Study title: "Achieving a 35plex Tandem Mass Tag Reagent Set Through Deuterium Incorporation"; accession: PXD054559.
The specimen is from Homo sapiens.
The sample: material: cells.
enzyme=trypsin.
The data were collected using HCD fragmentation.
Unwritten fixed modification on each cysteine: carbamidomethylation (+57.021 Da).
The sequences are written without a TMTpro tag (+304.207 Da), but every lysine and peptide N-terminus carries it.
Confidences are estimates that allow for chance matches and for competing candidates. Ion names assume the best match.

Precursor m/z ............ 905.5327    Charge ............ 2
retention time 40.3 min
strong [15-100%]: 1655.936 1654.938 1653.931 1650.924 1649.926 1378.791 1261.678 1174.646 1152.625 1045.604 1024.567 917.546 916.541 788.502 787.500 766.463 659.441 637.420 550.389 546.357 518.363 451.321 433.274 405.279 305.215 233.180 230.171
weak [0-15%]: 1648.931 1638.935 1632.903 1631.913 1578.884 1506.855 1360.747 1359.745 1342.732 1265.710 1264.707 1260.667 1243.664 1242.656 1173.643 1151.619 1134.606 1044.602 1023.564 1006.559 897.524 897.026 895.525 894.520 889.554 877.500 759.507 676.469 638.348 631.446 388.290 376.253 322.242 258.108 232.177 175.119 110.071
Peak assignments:
y1	451.321
y2	550.389
y3	637.420
y4	766.463
y5	894.520
y6	1023.564
y7	1151.619
y8	1264.707
b1	433.274
b2	546.357
b3	659.441
b4	787.500
b5	916.541
b6	1044.602
b7	1173.643
b8	1260.667
b9	1359.745
y5-NH3	877.500
y7-NH3	1134.606
b8-H2O	1242.656
a1	405.279
a2	518.363
a3	631.446
a4	759.507
parent-NH3++	897.026
internal QE	258.108
tag ion	305.215
y5 iso1	895.525
b5 iso1	917.546
Best match: QLLQEQESVK
Estimated probability: 99%
Modified residues: only the fixed ones
Elemental formula: C67[13C]14H138N16[15N]4O25
Precursor error: +0.8 ppm
Bonds covered: 9 of 9
Protein's organism: Homo sapiens
Residues whose order the peaks leave open: none